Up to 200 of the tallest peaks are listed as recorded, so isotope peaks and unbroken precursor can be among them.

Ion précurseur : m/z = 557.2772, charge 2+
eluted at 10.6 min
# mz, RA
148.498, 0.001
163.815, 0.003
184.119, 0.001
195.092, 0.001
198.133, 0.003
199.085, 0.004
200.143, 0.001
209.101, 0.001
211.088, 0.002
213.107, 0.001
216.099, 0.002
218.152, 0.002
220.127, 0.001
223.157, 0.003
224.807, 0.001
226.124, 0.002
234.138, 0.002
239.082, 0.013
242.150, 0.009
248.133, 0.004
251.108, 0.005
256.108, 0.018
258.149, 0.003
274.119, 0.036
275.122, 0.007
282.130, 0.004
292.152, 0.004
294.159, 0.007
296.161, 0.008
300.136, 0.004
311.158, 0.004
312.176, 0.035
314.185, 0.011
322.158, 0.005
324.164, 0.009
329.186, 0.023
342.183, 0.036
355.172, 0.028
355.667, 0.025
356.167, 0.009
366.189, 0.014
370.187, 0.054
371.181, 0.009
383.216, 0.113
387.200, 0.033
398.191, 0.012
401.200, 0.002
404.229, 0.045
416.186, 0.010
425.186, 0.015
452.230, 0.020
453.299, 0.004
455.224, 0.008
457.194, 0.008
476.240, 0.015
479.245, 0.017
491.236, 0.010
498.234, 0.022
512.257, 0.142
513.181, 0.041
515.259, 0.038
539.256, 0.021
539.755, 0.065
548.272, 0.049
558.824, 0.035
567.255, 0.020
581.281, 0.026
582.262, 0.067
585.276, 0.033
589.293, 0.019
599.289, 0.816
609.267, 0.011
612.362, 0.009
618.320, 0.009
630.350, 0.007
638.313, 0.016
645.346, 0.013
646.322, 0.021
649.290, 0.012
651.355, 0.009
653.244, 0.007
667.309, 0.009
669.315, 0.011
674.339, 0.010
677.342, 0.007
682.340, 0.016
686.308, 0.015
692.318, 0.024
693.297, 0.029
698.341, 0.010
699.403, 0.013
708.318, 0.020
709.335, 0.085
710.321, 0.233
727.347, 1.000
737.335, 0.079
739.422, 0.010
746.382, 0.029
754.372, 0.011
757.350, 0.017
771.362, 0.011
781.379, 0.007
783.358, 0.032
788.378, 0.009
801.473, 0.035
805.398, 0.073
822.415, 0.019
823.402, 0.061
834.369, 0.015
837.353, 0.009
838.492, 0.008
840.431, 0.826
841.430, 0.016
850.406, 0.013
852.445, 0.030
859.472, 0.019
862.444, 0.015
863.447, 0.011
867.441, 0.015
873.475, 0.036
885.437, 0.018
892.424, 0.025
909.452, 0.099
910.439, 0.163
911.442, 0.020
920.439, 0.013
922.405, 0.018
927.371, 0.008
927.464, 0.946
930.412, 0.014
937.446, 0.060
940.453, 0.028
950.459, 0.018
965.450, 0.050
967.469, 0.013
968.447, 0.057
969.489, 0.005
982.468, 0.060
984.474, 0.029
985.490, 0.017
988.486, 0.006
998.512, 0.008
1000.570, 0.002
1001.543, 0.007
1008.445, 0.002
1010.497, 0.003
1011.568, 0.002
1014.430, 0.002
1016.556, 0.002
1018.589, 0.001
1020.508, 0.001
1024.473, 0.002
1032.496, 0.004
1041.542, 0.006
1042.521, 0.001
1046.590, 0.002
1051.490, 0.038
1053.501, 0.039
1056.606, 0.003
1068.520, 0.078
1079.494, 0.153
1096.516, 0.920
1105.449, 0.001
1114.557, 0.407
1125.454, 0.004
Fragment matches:
m/z 209.101: internal AH
m/z 216.099: internal QS
m/z 242.150: internal LQ
m/z 256.108: b2-18
m/z 274.119: b2
m/z 275.122: b2 iso1
m/z 312.176: y2
m/z 355.172: y6-18^2+
m/z 355.667: y6-17^2+
m/z 356.167: y6-17^2+ iso1
m/z 366.189: y3-17
m/z 383.216: y3
m/z 387.200: b3
m/z 455.224: y8-18^2+
m/z 498.234: b4-17
m/z 512.257: y4
m/z 515.259: b4
m/z 548.272: prec-18^2+
m/z 581.281: y5-18
m/z 582.262: y5-17
m/z 599.289: y5
m/z 709.335: y6-18
m/z 710.321: y6-17
m/z 727.347: y6
m/z 822.415: y7-18
m/z 823.402: y7-17
m/z 840.431: y7
m/z 841.430: y7 iso1
m/z 909.452: y8-18
m/z 910.439: y8-17
m/z 911.442: y8-17 iso1
m/z 922.405: b8-17
m/z 927.464: y8
Sequence: WSLQSEAHR
Conf.: firm
Elemental formula: C48H72N16O15
Calculated monoisotopic mass: 1112.5363 Da
Mass error: +3.2 ppm
Intensity explained: 59%
Protein match: Fascin (Fscn1, Q61553)
Precursor neutral mass: 1112.540 Da
Residues whose order the peaks leave open: H8-R9

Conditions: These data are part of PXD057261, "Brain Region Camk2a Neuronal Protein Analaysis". Sample species: Mus musculus. Brain tissue sonicated in urea/SDS lysis buffer, lipid and nucleic acid removal, pre-clearing, enrichment of azide-labelled proteins on DBCO agarose beads, digestion, desalting; nanoElute C18 25 cm, 32 min gradient, timsTOF Pro DDA-PASEF. Sample conditions: extract: BONCAT-labelled protein enrichment (DBCO beads). Proteolysis: trypsin. Data were collected on timsTOF Pro.